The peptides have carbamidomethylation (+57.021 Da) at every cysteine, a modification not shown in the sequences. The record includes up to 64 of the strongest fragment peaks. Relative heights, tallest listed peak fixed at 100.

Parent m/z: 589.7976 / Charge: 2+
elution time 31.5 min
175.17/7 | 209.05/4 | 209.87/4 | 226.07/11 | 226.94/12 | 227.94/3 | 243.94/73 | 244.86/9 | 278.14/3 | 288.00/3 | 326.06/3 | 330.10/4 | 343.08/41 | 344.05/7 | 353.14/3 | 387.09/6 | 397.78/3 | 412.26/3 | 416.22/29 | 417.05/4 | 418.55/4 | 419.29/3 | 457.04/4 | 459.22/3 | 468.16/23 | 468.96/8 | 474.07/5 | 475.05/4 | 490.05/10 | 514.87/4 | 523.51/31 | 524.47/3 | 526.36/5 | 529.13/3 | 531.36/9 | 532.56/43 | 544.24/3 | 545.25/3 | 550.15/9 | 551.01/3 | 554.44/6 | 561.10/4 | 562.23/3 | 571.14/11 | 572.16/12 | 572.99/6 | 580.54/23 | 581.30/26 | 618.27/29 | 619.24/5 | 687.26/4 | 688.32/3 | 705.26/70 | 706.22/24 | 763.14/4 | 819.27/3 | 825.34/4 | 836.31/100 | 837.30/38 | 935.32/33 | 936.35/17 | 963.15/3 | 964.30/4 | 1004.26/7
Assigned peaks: y1 +R = 175.17, y2 +L = 288.00, y3 +K = 416.22, y4 +D = 531.36, y5 +S = 618.27, y6 +S = 705.26, y6++ = 353.14, y7 +M = 836.31, y8 +V = 935.32, y8++ = 468.16, y9++ +Q = 532.56, b2 +DQ = 243.94, b3 +V = 343.08, b4 +M = 474.07, b5 +S = 561.10, b7 +SD = 763.14, b9 +KL = 1004.26, y6-H2O = 687.26, y7-NH3 = 819.27, b2-H2O = 226.07, b2-NH3 = 226.94, b3-NH3 = 326.06, b4-NH3 = 457.04, prec-H2O++ = 580.54, y3 iso1 = 417.05, y5 iso1 = 619.24, y6 iso1 = 706.22, y7 iso1 = 837.30, y8 iso1 = 936.35
Suggested sequence: DQVMSSDKLR
ID confidence: 99%
Elemental formula: C47H83N15O18S; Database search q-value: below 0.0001; Protein match: UDP-N-acetylglucosamine 2-epimerase (wecB, P27828); Protein positions: 182-191; Neutral mass: 1177.581 Da; Order taken from the database: none

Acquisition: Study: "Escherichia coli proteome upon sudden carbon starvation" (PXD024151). Sampled organism(s): Escherichia coli. Sample conditions: material: cells. Digestion: trypsin. Acquired on LTQ Orbitrap Elite with CID. Expect fragment mass errors of up to 0.5 m/z.